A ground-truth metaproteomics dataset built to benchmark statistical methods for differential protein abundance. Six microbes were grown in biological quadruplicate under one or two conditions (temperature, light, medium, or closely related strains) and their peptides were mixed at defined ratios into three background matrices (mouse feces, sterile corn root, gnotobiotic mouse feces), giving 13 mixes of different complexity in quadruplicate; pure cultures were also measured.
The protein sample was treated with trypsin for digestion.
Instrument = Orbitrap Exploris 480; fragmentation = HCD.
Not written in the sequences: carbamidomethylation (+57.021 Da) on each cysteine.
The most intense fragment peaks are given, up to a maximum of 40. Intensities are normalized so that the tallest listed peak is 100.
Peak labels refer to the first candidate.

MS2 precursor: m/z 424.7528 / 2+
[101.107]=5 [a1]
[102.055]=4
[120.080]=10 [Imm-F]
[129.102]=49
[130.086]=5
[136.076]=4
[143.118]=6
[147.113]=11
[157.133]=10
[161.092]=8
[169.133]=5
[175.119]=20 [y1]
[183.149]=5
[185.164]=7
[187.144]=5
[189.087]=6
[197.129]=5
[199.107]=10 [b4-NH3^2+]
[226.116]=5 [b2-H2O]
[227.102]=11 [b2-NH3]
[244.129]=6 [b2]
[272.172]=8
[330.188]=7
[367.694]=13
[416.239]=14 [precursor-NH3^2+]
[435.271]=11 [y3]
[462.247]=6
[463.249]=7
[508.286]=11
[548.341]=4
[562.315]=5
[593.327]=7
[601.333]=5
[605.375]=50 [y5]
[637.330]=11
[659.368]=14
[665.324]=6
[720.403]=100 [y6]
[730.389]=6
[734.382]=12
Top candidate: KDGLFLR (prob. 0.95)
Modifications: none
Error: -0.6 ppm
Explained intensity: 49%
Bond coverage: 4 of 6
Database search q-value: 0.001